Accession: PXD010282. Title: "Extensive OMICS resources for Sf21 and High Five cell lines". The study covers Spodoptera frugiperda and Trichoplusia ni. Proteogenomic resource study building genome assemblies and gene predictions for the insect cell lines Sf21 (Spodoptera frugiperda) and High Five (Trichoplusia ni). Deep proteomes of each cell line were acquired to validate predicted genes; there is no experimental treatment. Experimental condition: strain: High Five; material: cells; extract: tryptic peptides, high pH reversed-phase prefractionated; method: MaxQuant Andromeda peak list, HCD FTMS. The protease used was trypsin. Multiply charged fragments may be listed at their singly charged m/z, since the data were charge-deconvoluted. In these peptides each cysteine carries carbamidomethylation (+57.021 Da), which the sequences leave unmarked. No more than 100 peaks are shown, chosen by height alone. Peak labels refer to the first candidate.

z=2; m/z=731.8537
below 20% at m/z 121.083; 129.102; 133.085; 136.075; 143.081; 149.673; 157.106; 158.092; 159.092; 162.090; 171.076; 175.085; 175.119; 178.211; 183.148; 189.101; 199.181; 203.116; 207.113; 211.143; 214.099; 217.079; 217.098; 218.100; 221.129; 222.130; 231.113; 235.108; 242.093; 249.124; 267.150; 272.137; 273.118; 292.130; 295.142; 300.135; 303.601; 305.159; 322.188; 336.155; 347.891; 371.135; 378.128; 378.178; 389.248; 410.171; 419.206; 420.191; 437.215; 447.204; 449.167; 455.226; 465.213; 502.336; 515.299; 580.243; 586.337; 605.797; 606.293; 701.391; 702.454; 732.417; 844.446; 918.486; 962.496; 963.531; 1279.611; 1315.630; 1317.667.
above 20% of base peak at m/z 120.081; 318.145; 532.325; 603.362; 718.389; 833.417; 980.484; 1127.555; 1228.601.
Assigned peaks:
* 980.48 = y8+
* 833.42 = y7+
* 603.36 = y5+
* 1127.56 = y9+
* 120.08 = imm(F)
* 718.39 = y6+
* 318.15 = b3-H2O+
* 532.33 = y4+
* 1228.60 = y10+
* 221.13 = int(TF-CO)
* 217.10 = b2-H2O+
* 1315.63 = y11+
* 207.11 = a2+
* 515.30 = y4-NH3+
* 175.12 = y1+
* 235.11 = b2+
* 267.15 = int(FF-CO)
* 249.12 = int(TF)
* 336.16 = b3+
* 322.19 = y2+
* 231.11 = int(TF-H2O)
* 121.08 = imm(F) iso1
* 378.13 = int(FDD)
* 295.14 = int(FF)
* 465.21 = b4-H2O+
* 605.80 = y10-H2O++
* 222.13 = int(TF-CO) iso1
* 305.16 = y2-NH3+
* 211.14 = int(PI)
* 586.34 = y5-NH3+
* 410.17 = int(FFD)
* 183.15 = int(PI-CO)
* 218.10 = b2-H2O+ iso1
* 449.17 = int(FDDA)
* 158.09 = y1-NH3+
Candidate peptides: {"FSTFFDDAPIFR": "very high, 99%"}
Formula: C71H95N15O19
Calculated mass: 1461.6929 Da
Precursor mass error: -0.0 ppm
Explained intensity: 89%
Bonds covered: 10 of 11
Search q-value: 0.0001
Protein's organism: Trichoplusia ni
Measured neutral mass: 1461.693 Da